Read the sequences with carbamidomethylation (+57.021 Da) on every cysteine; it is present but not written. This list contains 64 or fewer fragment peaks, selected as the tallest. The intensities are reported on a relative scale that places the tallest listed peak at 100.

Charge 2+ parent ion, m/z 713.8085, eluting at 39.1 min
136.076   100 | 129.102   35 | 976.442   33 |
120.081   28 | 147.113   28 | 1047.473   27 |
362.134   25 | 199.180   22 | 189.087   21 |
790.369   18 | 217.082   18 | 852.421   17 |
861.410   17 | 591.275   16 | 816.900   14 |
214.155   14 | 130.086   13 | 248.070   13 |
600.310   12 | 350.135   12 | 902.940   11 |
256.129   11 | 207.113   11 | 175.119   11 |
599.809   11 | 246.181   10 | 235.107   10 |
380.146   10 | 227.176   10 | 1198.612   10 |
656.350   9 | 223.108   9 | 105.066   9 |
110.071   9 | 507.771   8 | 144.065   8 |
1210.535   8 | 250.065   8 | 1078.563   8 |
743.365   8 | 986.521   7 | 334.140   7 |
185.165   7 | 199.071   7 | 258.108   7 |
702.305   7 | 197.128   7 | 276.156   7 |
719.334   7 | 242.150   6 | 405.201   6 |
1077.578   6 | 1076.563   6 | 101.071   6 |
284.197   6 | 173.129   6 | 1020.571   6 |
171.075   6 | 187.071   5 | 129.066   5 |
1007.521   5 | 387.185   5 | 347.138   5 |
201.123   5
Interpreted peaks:
147.113	y1
276.156	y2
405.201	y3
591.275	y4
719.334	y5
790.369	y6
861.410	y7
976.442	y8
1047.473	y9
1210.535	y10
217.082	b2
380.146	b3
129.102	y1-18
130.086	y1-17
387.185	y3-18
702.305	y5-17
199.071	b2-18
362.134	b3-18
189.087	a2
187.071	internal AD
207.113	internal YA-28
235.107	internal YA
258.108	internal ADA
350.135	internal YAD
101.071	imm(Q)
136.076	imm(Y)
Matches:
1. DTYADAAQWEEK (almost certain)
Elemental formula: C62H87N15O24 | Theoretical neutral mass: 1425.6048 Da | Error: -1.7 ppm | Backbone bonds with an ion: 10 of 11 | Order taken from the database: D1-T2

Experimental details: Proteolysis was carried out with trypsin.